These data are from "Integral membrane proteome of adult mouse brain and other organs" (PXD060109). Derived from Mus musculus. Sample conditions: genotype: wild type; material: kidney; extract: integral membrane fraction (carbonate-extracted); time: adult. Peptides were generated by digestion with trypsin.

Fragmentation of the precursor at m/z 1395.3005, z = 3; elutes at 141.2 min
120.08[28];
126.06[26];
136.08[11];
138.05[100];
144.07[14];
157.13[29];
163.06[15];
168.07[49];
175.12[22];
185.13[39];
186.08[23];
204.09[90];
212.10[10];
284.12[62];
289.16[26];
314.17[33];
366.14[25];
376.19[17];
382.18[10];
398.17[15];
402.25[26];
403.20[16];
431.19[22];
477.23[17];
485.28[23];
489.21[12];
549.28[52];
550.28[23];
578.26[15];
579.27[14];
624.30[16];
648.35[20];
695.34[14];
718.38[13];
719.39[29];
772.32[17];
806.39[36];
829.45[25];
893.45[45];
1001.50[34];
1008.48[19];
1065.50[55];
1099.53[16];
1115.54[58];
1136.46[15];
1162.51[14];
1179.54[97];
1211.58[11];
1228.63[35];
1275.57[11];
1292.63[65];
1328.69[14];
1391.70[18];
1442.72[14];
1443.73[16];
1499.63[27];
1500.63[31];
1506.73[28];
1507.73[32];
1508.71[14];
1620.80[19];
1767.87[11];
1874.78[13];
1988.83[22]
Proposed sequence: ALEYFASAGYHC(cam)EPYNNPADFFLDVINGDSSAVM(ox)LNR - high, 99%
Modifications: carbamidomethylation on C12 and oxidation on M34
Chemical formula: C186H267N47O60S2
Monoisotopic mass: 4182.8728 Da
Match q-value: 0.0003
Residues the ladder does not order: A1-L2, S7-E13, P14-L23
Annotated peaks:
- y11, 1179.54
- y12, 1292.63
- int(PAD), 284.12
- y11-CH4SO, 1115.54
- y10, 1065.50
- y4, 549.28
- y8, 893.45
- b2, 185.13
- y12-CH4SO, 1228.63
- y10-CH4SO, 1001.50
- b3, 314.17
- y14 13C, 1507.73
- b13 13C, 1500.63
- y6, 719.39
- a2, 157.13
- imm. F, 120.08
- y14, 1506.73
- b13, 1499.63
- y2, 289.16
- y3, 402.25
- y8-CH4SO, 829.45
- y4-CH4SO, 485.28
- int(PADF), 431.19
- y1, 175.12
- y5, 648.35
- y9, 1008.48
- y13, 1391.70
- b4, 477.23
- int(FLD), 376.19
- y14-CH4SO 13C, 1443.73
- b5, 624.30
- int(PADFF), 578.26
- int(NPAD), 398.17
- y11-NH3, 1162.51
- b6, 695.34
- y14-CH4SO, 1442.72
- int(PYNN), 489.21
- imm. Y, 136.08
- int(YFA), 382.18
- int(NP), 212.10